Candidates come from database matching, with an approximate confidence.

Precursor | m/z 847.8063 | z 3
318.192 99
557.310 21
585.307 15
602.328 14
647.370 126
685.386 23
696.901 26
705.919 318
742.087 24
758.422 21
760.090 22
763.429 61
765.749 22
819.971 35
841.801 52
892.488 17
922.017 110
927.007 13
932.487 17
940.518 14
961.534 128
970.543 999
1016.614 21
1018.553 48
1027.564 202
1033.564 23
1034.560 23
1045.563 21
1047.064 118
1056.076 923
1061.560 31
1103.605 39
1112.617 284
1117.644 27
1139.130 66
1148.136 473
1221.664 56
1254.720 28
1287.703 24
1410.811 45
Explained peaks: y13 1410.811, y13++ 705.919, y14++ +D 763.429, y15++ +L 819.971, y17++ +FG 922.017, y18++ +P 970.543, y19++ +N 1027.564, y20++ +G 1056.076, y21++ +I 1112.617, y22++ +A 1148.136, y23++ +F 1221.664, b6 602.328, y18-H2O++ 961.534, y19-H2O++ 1018.553, y20-H2O++ 1047.064, y21-H2O++ 1103.605, y22-H2O++ 1139.130, b6-NH3 585.307, precursor-H2O+++ 841.801
Possible peptides: {"VFAIGNPFGLDHTLTTGVISGLRR": "very likely"}
Mods: none; Formula: C115H185N33O32; Calculated mass: 2540.3863 Da; Bonds covered: 10 of 23; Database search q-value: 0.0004; Stretches of unproven order: F8-G9, H12-R24

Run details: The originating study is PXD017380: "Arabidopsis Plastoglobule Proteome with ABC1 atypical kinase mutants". Organism of origin: Arabidopsis thaliana. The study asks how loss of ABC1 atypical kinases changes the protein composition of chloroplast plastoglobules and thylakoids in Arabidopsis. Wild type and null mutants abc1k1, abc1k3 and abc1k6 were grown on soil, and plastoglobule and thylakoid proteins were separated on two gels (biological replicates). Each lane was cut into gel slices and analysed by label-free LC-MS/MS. Thylakoids pelleted from leaf homogenate; plastoglobules released by sonication and floated on sucrose, lyophilized; SDS-PAGE, lanes cut into 7 or 9 slices, in-gel trypsin digestion; label-free nano-LC-MS/MS on Q Exactive. The proteins were cleaved with trypsin. The experiment used Q Exactive as its mass spectrometer.